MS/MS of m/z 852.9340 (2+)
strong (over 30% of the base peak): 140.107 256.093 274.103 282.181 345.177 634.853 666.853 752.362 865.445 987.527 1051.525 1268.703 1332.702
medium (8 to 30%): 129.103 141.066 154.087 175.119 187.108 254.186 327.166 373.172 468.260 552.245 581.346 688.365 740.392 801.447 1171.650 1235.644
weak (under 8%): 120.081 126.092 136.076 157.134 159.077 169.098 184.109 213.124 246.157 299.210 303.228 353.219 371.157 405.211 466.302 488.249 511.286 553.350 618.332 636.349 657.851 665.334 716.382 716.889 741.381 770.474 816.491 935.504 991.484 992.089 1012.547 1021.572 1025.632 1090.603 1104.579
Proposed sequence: GTDVPK[+56.0262]WISIM[+15.9949]TER, 90%
Theoretical neutral mass: 1703.8553 Da
Mass error: -1.1 ppm
Share of listed intensity explained: 81%
Bond coverage: 11 of 13
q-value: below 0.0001
Measured neutral mass: 1703.853 Da
Residues whose order the peaks leave open: G1-T2, T12-E13
Annotation:
ion	m/z
y10-CH4SO	1268.70
y10	1332.70
y10^2	666.85
b3	274.10
b3-H2O	256.09
internal PK[+56.0262]	282.18
y8	1051.53
y6	752.36
y8-CH4SO	987.53
y7	865.45
a4	345.18
y10-CH4SO^2	634.85
internal PK[+56.0262]W	468.26
y6-CH4SO	688.37
y7-CH4SO	801.45
internal PK[+56.0262]-CO	254.19
b2-H2O	141.07
y1	175.12
y9	1235.64
b4	373.17
internal PK[+56.0262]WI	581.35
y9-CH4SO	1171.65
y4	552.25
y5	665.33
y3	405.21
y4-CH4SO	488.25
b2	159.08
y9^2	618.33
y11^2+i	716.89
y11^2	716.38
y10-H2O^2	657.85
b8-H2O	935.50

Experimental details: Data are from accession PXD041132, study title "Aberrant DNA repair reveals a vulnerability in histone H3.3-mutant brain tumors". Derived from Homo sapiens. Experimental condition: strain: U2OS; material: cells (histone gel bands from total extract). The proteins were cleaved with trypsin. Acquisition: HCD on Q Exactive HF.